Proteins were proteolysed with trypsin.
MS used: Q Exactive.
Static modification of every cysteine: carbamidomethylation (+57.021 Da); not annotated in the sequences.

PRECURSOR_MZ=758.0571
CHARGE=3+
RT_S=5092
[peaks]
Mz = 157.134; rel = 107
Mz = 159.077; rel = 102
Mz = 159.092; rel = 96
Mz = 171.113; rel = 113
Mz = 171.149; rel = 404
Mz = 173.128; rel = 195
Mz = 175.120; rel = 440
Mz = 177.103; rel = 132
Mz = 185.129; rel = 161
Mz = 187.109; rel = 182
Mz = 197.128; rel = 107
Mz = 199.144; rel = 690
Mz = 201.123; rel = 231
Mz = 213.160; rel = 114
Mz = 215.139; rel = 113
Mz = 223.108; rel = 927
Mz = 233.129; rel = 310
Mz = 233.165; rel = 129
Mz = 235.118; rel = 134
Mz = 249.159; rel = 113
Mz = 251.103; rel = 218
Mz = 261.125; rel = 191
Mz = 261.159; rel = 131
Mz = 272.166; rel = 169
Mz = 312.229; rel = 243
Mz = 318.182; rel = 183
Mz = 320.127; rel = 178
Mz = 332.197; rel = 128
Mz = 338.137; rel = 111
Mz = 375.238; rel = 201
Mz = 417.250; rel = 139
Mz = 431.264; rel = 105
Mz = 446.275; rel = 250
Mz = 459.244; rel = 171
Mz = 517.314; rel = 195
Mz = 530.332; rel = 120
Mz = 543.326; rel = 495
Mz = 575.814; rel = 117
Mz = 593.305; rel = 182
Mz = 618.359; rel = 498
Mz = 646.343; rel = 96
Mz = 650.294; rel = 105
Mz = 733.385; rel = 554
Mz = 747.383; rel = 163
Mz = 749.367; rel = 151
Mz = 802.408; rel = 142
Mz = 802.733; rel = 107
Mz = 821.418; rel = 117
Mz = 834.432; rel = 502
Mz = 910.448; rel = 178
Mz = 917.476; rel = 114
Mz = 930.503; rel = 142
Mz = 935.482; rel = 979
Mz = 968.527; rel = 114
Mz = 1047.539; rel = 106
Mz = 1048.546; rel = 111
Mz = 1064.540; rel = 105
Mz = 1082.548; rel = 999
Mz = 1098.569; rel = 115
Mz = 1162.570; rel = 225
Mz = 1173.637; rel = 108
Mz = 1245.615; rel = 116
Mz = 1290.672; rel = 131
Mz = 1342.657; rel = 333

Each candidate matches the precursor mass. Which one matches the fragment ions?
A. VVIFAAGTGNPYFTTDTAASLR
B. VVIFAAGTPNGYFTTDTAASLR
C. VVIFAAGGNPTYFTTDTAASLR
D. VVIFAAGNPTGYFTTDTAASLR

Choose A, VVIFAAGTGNPYFTTDTAASLR. b and y ions that find a matching peak: 15 for A, 13 for B, 13 for C and 13 for D.

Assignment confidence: 0.99
Peak assignments: internal GT (159.077), a_2 (171.149), internal SL-CO (173.128), y_1 (175.120), b_2 (199.144), internal SL (201.123), internal VI (213.160), internal PY-CO (233.129), internal IF-CO (233.165), internal PY (261.125), internal IF (261.159), b_3 (312.229), internal IFA (332.197), y_3 (375.238), internal VIFA (431.264), y_4 (446.275), y_9-H2O(2+) (459.244), y_5 (517.314), b_5 (530.332), y_6 (618.359), y_7 (733.385), y_8 (834.432), y_9-H2O (917.476), b_10 (930.503), y_9 (935.482), y_10-H2O (1064.540), y_10 (1082.548), y_11 (1245.615), y_12 (1342.657)
Probable co-eluting peptide: SYSLASAPHEPLVAITVKDEEFVPGLTR, 4+, precursor 757.41. Ions: b_2 (251.103), b_3 (338.137), y_5 (543.326), y_10 (1162.570), y_11 (1290.672)